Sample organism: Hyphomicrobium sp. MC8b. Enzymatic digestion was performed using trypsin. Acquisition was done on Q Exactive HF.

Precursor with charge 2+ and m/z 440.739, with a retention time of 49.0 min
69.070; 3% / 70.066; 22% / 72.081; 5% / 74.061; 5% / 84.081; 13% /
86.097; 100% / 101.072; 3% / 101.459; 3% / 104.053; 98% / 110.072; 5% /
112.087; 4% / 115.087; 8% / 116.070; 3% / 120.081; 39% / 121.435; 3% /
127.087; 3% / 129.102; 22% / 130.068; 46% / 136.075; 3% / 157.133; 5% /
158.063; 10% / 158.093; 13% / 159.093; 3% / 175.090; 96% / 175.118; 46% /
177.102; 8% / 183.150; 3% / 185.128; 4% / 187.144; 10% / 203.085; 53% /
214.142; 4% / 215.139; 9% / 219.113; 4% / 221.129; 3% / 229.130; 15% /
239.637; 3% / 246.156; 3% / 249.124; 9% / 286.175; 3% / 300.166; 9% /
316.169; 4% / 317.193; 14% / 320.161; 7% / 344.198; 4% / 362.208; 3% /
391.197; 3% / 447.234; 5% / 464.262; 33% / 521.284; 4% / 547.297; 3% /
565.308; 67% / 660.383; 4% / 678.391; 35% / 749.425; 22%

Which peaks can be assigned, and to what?
y1 +R (175.118) | y2 +A (246.156) | y3 +A (317.193) | y4 +F (464.262) | y5 +T (565.308) | y6 +L (678.391) | y7 +A (749.425) | b2 +MA (203.085) | b3 +L (316.169) | y1-NH3 (158.093) | y2-NH3 (229.130) | y3-NH3 (300.166) | y4-NH3 (447.234) | y5-H2O (547.297) | y6-H2O (660.383) | a2 (175.090) | internal AL-CO (157.133) | internal AL (185.128) | internal LT-CO (187.144) | internal LT (215.139) | internal FA (219.113) | internal TF-CO (221.129) | internal TF (249.124) | internal ALT (286.175) | internal TFA (320.161) | internal LTF-H2O (344.198) | internal LTF (362.208) | internal TFAA (391.197) | imm T (74.061) | imm L/I (86.097) | imm M (104.053) | imm R-NH3 (112.087) | imm F (120.081)

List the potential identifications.
MALTFAAR
Certainty: firm

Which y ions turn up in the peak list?
y1, y2, y3, y4, y5, y6 and y7.

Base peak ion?
Ion: imm L/I. m/z: 86.097. Corresponds to the immonium ion of leucine or isoleucine.